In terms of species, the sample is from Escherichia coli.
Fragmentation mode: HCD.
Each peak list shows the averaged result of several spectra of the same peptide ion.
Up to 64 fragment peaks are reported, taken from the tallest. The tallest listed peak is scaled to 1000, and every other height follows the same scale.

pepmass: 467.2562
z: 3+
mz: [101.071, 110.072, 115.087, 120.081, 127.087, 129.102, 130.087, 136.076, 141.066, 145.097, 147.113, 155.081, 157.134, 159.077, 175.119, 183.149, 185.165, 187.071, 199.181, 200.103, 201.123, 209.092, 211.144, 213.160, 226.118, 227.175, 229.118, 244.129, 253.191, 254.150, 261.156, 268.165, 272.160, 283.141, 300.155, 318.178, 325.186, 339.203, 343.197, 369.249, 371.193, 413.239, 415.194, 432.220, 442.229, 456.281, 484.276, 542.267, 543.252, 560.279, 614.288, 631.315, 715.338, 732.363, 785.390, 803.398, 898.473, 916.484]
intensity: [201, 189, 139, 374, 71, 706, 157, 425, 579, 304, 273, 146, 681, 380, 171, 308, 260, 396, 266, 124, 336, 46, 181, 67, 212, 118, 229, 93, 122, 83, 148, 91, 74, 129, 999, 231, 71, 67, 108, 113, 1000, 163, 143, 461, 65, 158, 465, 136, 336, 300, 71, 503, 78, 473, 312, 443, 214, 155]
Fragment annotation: 147.113 [y1 +K]; 261.156 [y2 +N]; 318.178 [y3 +G]; 432.220 [y4 +N]; 560.279 [y5 +Q]; 631.315 [y6 +A]; 732.363 [y7 +T]; 803.398 [y8 +A]; 916.484 [y9 +I]; 187.071 [b2 +AD]; 300.155 [b3 +I]; 371.193 [b4 +A]; 484.276 [b5 +I]; 129.102 [y1-H2O]; 130.087 [y1-NH3]; 244.129 [y2-NH3]; 415.194 [y4-NH3]; 543.252 [y5-NH3]; 614.288 [y6-NH3]; 715.338 [y7-NH3]; 785.390 [y8-H2O]; 898.473 [y9-H2O]; 159.077 [a2]; 272.160 [a3]; 343.197 [a4]; 456.281 [a5]; 199.181 [internal-II-CO]; 200.103 [internal-AQ]; 201.123 [internal-DI-CO]; 227.175 [internal-II]; 229.118 [internal-DI]; 369.249 [internal-AIIA]; 413.239 [internal-DIAI]; 101.071 [immonium Q]
Peptide call: ADIAIIATAQNGNK
Confidence: secure
Elemental formula: C59H102N18O21
Bond coverage: 12 of 13
Protein's organism: Escherichia coli